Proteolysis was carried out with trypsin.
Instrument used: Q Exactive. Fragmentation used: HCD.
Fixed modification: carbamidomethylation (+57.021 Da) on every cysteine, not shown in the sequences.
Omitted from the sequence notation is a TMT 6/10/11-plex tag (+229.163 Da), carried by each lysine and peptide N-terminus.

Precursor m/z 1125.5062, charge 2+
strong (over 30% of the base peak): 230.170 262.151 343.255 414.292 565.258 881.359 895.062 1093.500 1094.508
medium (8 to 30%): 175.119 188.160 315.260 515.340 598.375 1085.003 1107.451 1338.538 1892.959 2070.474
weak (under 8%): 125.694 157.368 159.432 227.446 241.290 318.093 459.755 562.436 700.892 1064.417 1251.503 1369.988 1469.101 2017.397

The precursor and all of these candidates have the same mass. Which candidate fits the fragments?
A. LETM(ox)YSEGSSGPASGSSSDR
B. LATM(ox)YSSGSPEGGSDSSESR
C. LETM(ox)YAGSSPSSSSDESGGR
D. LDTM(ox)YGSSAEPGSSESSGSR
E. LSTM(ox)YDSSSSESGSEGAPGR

Candidate B. Matches (b and y ions) = 2 for A, 10 for B, 3 for C, 3 for D and 2 for E.

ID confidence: 0.99
Identified fragments: y1 = 175.119; y2 = 262.151; y5 = 565.258; y9 = 881.359; y11 = 1107.451; y13 = 1251.503; y14 = 1338.538; b1 = 343.255; b2 = 414.292; b3 = 515.340; b4-CH4SO = 598.375; a1 = 315.260; prec-CH4SO^2 = 1093.500; tag ion = 230.170